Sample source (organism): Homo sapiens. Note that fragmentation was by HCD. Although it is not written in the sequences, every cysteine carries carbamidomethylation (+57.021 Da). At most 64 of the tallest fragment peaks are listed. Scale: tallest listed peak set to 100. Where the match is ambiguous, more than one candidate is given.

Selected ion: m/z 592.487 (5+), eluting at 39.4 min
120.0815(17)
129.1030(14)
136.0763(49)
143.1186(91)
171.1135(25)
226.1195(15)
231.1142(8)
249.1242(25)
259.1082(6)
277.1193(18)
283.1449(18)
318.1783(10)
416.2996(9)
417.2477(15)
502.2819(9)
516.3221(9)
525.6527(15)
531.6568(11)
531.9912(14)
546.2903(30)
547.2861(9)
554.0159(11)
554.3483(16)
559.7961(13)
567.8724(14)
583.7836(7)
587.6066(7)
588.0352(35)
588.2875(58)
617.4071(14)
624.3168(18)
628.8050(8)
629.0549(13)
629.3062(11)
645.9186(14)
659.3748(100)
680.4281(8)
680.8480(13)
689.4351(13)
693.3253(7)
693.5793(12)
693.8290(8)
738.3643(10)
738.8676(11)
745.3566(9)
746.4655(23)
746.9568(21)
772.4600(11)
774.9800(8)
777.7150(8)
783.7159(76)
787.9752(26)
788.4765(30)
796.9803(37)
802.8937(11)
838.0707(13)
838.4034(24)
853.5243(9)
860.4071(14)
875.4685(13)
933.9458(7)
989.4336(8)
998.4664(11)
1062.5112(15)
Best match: GIEFYPQKEFDEDLEDKTENDKIR - very high
Chemical formula: C130H196N32O47; Intensity explained: 35%; Bonds covered: 13 of 23; Species: Homo sapiens
Peak identities: a2 = 143.12; y19+++ = 783.72; Y immonium = 136.08; b2 = 171.11; y20+++ isotope = 838.40; y10++ = 624.32; F immonium = 120.08; y17++ = 1062.51; y14++ = 860.41; y20+++ = 838.07; y7 = 875.47; y9++ = 559.80; y13++ = 802.89; y16++ = 998.47; y8++ = 502.28; int(PQKEFD) = 745.36; y3 = 416.30; y15++ = 933.95